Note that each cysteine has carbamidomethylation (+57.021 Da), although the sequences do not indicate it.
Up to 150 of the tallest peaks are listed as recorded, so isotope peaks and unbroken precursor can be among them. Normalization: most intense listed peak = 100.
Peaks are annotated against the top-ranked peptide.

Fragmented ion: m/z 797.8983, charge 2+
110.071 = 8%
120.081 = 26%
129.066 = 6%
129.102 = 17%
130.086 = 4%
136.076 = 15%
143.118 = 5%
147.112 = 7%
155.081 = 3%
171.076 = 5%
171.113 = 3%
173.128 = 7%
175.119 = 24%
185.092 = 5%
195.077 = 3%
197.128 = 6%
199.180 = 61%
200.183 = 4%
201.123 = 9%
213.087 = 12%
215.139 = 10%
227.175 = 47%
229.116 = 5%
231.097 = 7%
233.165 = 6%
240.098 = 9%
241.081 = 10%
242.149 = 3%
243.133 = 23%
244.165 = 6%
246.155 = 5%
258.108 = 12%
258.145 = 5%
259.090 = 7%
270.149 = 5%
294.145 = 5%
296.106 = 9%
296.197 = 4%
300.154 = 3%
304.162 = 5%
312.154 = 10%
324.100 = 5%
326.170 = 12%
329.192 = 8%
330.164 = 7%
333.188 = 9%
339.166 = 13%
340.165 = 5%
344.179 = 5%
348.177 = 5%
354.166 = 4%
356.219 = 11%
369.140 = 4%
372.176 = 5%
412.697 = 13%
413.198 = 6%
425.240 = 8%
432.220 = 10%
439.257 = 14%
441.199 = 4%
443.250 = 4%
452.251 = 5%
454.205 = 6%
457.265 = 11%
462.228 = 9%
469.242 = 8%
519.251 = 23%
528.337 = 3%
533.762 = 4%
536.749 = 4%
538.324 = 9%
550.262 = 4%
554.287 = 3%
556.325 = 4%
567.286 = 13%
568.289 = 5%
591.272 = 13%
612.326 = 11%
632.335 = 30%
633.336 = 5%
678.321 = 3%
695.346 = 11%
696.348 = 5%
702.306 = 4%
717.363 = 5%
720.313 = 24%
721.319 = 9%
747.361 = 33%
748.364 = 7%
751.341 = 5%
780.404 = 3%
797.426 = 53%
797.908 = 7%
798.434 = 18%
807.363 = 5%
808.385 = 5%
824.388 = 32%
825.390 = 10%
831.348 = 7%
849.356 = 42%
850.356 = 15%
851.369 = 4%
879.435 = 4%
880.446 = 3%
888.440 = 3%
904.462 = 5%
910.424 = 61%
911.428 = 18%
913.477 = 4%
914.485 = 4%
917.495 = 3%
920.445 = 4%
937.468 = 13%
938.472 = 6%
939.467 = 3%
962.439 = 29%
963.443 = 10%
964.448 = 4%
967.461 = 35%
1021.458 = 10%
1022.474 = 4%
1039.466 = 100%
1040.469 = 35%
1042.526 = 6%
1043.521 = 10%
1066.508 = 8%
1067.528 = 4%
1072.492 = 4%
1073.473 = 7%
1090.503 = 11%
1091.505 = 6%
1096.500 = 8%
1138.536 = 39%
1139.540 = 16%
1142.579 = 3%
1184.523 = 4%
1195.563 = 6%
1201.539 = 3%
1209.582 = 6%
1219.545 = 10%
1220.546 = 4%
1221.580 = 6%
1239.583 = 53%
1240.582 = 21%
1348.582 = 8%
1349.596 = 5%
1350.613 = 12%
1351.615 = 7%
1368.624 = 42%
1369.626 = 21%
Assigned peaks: 129.066 [GA internal], 136.076 [imm(Y)], 173.128 [TV-CO internal], 175.119 [y1], 199.180 [a2], 200.183 [a2 isotope], 201.123 [TV internal], 213.087 [ET-H2O internal], 215.139 [LE-CO internal], 227.175 [b2], 229.116 [VE internal], 231.097 [ET internal], 240.098 [GAE-H2O internal], 243.133 [LE internal], 258.108 [GAE internal], 258.145 [ISG internal], 304.162 [y2], 312.154 [ETV-H2O internal], 326.170 [LET-H2O internal], 330.164 [ETV internal], 344.179 [LET internal], 356.219 [b3], 432.220 [y4], 439.257 [b4-H2O], 443.250 [LETV internal], 457.265 [b4], 519.251 [y5], 538.324 [b5-H2O], 632.335 [y6], 633.336 [y6 isotope], 747.361 [y7], 748.364 [y7 isotope], 910.424 [y8], 911.428 [y8 isotope], 1021.458 [y9-H2O], 1039.466 [y9], 1040.469 [y9 isotope], 1138.536 [y10], 1139.540 [y10 isotope], 1221.580 [y11-H2O], 1239.583 [y11], 1240.582 [y11 isotope], 1350.613 [y12-H2O], 1351.615 [y12-H2O isotope], 1368.624 [y12], 1369.626 [y12 isotope]
Suggested sequence: LLETVEYN[Deamidated]ISGAER (99%)
PTMs: deamidation on N8
Mass error: -4.1 ppm
Species: Homo sapiens
Precursor neutral mass: 1593.782 Da

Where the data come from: The specimen is from Homo sapiens. Conditions of this sample: material: lung tissue; clinical group: lung adenocarcinoma tumor; method: nanoLC-MS/MS, Q Exactive Plus, data-dependent, label-free. Cleavage enzyme: trypsin. The data were collected using HCD fragmentation.